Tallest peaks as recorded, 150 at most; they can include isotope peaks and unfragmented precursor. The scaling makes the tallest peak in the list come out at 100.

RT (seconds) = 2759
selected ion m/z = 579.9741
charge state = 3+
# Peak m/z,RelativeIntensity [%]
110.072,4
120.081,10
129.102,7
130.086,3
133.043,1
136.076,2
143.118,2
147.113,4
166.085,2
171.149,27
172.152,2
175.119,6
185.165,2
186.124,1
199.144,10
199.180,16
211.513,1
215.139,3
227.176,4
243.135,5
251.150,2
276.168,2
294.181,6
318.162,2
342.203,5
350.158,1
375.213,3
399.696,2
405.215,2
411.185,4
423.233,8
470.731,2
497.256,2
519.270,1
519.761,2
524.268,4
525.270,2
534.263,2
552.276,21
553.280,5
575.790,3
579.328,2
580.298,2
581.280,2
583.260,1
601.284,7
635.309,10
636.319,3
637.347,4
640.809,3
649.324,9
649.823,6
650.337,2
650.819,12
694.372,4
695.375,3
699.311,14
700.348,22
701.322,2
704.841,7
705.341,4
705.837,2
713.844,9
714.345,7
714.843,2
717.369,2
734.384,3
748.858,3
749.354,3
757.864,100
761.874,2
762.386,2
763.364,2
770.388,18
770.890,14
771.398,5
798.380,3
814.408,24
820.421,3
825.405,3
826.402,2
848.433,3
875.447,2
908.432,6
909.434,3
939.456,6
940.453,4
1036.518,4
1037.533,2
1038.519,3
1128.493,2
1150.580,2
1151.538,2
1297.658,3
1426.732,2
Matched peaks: 147.113: y1, 294.181: y2, 908.432: y7, 1036.518: y8, 1150.580: y9, 575.790: y9++, 1297.658: y10, 649.324: y10++, 713.844: y11++, 770.388: y12++, 199.144: b2, 129.102: y1-H2O, 130.086: y1-NH3, 405.215: y3-H2O, 534.263: y4-H2O, 640.809: y10-NH3++, 704.841: y11-H2O++, 761.874: y12-NH3++, 1426.732: b12-H2O, 171.149: a2, 342.203: internal VIE, 120.081: imm. F, 172.152: a2 isotope, 649.823: y10++ isotope, 705.341: y11-H2O++ isotope, 705.837: y11-H2O++ 2nd isotope, 714.345: y11++ isotope, 714.843: y11++ 2nd isotope, 770.890: y12++ isotope, 771.398: y12++ 2nd isotope, 909.434: y7 isotope
Peptide call: VVIEFNKDQLEEFK, probability 99%
PTMs: none; Monoisotopic mass: 1736.8985 Da; Precursor mass error: +1.1 ppm; Share of listed intensity explained: 33%; Cleavages seen: 8 of 13; Taxon: Homo sapiens; Neutral mass: 1736.900 Da; Order not fixed by the main ion series: D8-E12

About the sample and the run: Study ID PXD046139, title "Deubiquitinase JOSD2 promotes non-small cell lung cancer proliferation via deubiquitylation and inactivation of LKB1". The sample is from Homo sapiens. Conditions of this sample: material: cell lysate affinity pull-down. The digestion used trypsin. Acquired on Q Exactive Plus with HCD.